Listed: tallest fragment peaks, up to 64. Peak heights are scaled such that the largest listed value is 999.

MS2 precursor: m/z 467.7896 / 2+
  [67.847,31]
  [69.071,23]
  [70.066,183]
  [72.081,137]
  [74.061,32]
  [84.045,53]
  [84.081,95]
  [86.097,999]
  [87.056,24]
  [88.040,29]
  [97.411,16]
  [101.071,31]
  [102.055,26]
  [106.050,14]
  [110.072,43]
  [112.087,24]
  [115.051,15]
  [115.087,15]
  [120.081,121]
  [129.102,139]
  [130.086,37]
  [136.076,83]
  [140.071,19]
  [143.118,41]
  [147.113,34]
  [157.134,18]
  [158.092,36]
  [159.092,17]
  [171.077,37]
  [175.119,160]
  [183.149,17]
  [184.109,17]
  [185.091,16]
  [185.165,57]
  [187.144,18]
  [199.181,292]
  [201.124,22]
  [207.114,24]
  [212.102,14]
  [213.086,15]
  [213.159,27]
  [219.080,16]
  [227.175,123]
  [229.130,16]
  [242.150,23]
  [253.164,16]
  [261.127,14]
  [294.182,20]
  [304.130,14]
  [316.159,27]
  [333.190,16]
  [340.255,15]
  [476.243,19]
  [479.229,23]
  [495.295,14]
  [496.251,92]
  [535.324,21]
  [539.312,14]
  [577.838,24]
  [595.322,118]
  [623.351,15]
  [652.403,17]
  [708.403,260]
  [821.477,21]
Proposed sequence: IILVYSAR
How sure: confident, 99%
Molecular formula: C44H75N11O11
Calculated mass: 933.5648 Da
Error: -0.1 ppm
Matched intensity: 63%
Backbone bonds with an ion: 6 of 7
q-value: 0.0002
Measured neutral mass: 933.565 Da
Order taken from the database: S6-A7
Explained peaks: imm V = 72.081, imm L/I = 86.097, imm R-NH3 = 112.087, imm Y = 136.076, y_1-NH3 = 158.092, y_1 = 175.119, LV-CO internal = 185.165, a_2 = 199.181, LV internal = 213.159, b_2 = 227.175, y_2-NH3 = 229.130, y_3-NH3 = 316.159, y_3 = 333.190, b_3 = 340.255, y_4-NH3 = 479.229, y_4 = 496.251, y_5 = 595.322, y_6 = 708.403, y_7 = 821.477

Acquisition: The protease used was trypsin. Instrument and fragmentation method: Q Exactive, HCD.